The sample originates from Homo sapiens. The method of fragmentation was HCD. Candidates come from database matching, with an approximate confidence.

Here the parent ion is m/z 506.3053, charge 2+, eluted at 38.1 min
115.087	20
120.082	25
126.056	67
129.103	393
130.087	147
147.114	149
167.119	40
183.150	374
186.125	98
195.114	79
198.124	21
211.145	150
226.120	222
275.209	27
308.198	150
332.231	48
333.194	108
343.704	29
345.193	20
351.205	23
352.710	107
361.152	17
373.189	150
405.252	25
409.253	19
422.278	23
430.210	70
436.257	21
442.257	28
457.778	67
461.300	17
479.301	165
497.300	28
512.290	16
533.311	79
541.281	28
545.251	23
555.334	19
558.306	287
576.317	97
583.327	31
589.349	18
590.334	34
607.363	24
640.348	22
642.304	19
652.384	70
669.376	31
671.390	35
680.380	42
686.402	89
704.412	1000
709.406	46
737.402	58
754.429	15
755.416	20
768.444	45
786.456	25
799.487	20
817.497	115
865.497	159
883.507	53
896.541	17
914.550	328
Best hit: PPLPQFGKK (99%)
Matched intensity: 86%
Bonds covered: 8 of 8
Protein: Creatine kinase S-type, mitochondrial (CKMT2, P17540)
Location: 411-419
Organism: Homo sapiens
Explained peaks: [(704.41, "y6"), (129.10, "y1-H2O"), (183.15, "internal-PL-CO"), (914.55, "y8"), (558.31, "internal-PQFGK"), (226.12, "internal-PQ"), (479.30, "y4"), (865.50, "b8"), (308.20, "b3"), (211.15, "internal-PL"), (373.19, "internal-PQF"), (147.11, "y1"), (130.09, "y1-NH3"), (817.50, "y7"), (333.19, "internal-FGK"), (352.71, "y6^2"), (186.13, "internal-GK"), (195.11, "b2"), (533.31, "b5"), (652.38, "a6"), (430.21, "internal-PQFG"), (457.78, "y8^2"), (737.40, "b7"), (332.23, "y3"), (709.41, "a7"), (680.38, "b6"), (167.12, "a2"), (590.33, "y5-NH3"), (583.33, "internal-PLPQF"), (497.30, "precursor-H2O^2"), (275.21, "y2"), (405.25, "b4"), (120.08, "imm(F)"), (607.36, "y5"), (640.35, "internal-PLPQFG"), (436.26, "internal-PLPQ"), (198.12, "internal-PQ-CO"), (409.25, "y7^2")]